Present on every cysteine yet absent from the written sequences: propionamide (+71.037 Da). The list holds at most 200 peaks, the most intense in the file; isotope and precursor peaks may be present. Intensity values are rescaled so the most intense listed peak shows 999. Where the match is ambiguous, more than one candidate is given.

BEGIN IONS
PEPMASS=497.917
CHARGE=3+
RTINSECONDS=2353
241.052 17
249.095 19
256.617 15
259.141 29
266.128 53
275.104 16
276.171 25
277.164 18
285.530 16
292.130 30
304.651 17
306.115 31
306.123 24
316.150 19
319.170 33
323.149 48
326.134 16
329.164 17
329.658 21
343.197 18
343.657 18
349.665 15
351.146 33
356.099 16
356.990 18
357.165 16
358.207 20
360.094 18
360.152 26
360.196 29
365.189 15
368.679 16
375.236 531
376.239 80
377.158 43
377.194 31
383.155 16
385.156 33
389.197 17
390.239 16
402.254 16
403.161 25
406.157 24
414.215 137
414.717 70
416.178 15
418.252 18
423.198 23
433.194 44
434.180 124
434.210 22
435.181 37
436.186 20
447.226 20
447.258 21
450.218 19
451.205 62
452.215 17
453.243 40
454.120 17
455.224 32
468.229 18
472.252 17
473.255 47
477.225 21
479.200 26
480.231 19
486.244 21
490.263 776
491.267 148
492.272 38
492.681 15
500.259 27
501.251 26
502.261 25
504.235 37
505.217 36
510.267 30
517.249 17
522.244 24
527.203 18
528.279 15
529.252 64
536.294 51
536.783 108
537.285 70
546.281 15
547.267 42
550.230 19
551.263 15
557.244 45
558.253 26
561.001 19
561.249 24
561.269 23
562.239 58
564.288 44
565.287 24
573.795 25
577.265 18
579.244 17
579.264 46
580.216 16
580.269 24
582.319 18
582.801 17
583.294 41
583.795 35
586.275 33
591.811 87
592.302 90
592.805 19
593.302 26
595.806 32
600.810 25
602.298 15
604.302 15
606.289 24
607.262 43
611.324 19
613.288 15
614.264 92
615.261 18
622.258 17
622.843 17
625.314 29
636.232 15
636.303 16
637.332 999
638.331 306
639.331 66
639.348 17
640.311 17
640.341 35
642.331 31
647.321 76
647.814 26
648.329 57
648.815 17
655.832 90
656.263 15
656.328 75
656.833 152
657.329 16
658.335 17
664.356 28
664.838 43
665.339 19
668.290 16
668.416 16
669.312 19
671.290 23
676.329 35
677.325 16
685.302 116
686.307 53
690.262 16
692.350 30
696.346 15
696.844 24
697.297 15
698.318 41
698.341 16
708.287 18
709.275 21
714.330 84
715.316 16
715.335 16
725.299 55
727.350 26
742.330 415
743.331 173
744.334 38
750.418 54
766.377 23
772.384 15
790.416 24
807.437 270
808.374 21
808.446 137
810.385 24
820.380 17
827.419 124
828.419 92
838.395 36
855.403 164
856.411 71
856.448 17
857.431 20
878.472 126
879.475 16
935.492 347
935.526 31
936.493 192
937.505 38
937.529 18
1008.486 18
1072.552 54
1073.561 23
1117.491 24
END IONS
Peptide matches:
  YQQHGAGLFDVTR (99%)
Elemental formula: C66H98N20O20 | Theoretical neutral mass: 1490.7266 Da | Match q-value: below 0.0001 | Measured neutral mass: 1490.729 Da | Cleavage: one end was not made by the enzyme | Order taken from the database: T12-R13
Peak assignments: 259.141 -> y2-NH3, 275.104 -> b2-NH3, 276.171 -> y2, 292.130 -> b2, 316.150 -> int DVT, 319.170 -> y5^2, 323.149 -> int QHG, 358.207 -> y3-NH3, 375.236 -> y3, 376.239 -> y3 isotope, 403.161 -> b3-NH3, 451.205 -> int QQHG, 472.252 -> y4-H2O, 490.263 -> y4, 491.267 -> y4 isotope, 492.272 -> y4 2nd isotope, 529.252 -> a4, 536.783 -> y10^2, 537.285 -> y10^2 isotope, 557.244 -> b4, 586.275 -> a5, 591.811 -> y11-H2O^2, 592.302 -> y11-NH3^2, 592.805 -> y11-NH3^2 isotope, 593.302 -> y11-NH3^2 2nd isotope, 600.810 -> y11^2, 614.264 -> b5, 637.332 -> y5, 638.331 -> y5 isotope, 639.331 -> y5 2nd isotope, 640.341 -> y5 3rd isotope, 655.832 -> y12-H2O^2, 656.328 -> y12-H2O^2 isotope, 664.838 -> y12^2, 665.339 -> y12^2 isotope, 668.290 -> b6-NH3, 685.302 -> b6, 686.307 -> b6 isotope, 714.330 -> a7, 715.335 -> a7 isotope, 725.299 -> b7-NH3, 742.330 -> b7, 743.331 -> b7 isotope, 744.334 -> b7 2nd isotope, 750.418 -> y6, 790.416 -> y7-NH3, 807.437 -> y7, 808.446 -> y7 isotope, 827.419 -> a8, 828.419 -> a8 isotope, 838.395 -> b8-NH3, 855.403 -> b8, 856.411 -> b8 isotope, 878.472 -> y8, 879.475 -> y8 isotope, 935.492 -> y9, 936.493 -> y9 isotope, 937.505 -> y9 2nd isotope, 1072.552 -> y10, 1073.561 -> y10 isotope, 1117.491 -> b10

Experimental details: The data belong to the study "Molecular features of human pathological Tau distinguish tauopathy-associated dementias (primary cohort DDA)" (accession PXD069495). The sample is from Homo sapiens. Conditions of this sample: material: cerebral cortex; clinical group: Alzheimer disease; extract: sarkosyl-insoluble fraction. The proteins underwent trypsin digestion. Mass spectrometer: timsTOF Pro.